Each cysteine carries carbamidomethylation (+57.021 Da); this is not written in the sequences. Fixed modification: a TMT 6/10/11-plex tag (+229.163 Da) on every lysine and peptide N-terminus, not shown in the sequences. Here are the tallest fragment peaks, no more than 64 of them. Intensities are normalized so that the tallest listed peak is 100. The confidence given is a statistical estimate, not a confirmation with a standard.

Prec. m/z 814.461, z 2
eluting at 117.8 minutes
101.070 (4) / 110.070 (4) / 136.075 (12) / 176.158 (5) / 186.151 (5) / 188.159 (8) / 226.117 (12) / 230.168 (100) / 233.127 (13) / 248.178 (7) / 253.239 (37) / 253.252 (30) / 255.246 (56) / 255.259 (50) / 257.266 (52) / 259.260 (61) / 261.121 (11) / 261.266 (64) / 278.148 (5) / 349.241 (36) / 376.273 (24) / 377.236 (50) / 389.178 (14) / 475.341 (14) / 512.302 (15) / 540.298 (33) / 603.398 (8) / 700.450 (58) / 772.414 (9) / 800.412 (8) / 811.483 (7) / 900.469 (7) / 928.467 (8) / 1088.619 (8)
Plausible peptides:
- FYPYQPQVK | 99%
Modifications: only the fixed ones | Molecular formula: C74[13C]8H120N14[15N]2O18 | Explained intensity: 50% | Cleavages seen: 7 of 8 | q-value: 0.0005 | Protein's organism: Mytilus galloprovincialis | Precursor neutral mass: 1626.907 Da | Order not fixed by the main ion series: P3-Y4
Fragment ions:
101.070 (4) (immonium Q) / 110.070 (4) (?) / 136.075 (12) (immonium Y) / 176.158 (5) (?) / 186.151 (5) (?) / 188.159 (8) (?) / 226.117 (12) (?) / 230.168 (100) (intact tag) / 233.127 (13) (?) / 248.178 (7) (?) / 253.239 (37) (?) / 253.252 (30) (?) / 255.246 (56) (?) / 255.259 (50) (?) / 257.266 (52) (?) / 259.260 (61) (?) / 261.121 (11) (?) / 261.266 (64) (?) / 278.148 (5) (?) / 349.241 (36) (a1+) / 376.273 (24) (y1+) / 377.236 (50) (b1+) / 389.178 (14) (int(PYQ)) / 475.341 (14) (y2+) / 512.302 (15) (a2+) / 540.298 (33) (b2+) / 603.398 (8) (y3+) / 700.450 (58) (y4+) / 772.414 (9) (a4+) / 800.412 (8) (b4+) / 811.483 (7) (y5-NH3+) / 900.469 (7) (a5+) / 928.467 (8) (b5+) / 1088.619 (8) (y7+)

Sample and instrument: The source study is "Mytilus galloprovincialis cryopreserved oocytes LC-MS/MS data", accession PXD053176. Sampled organism(s): Mytilus galloprovincialis. Experimental condition: material: oocytes; multiplexed conditions: seawater control, DMSO 1.5 M, ethylene glycol 1.5 M, each cryoprotectant with flash freezing or monitored slow freezing; fraction: 7. The proteins underwent trypsin digestion. Recorded on LTQ Orbitrap Elite.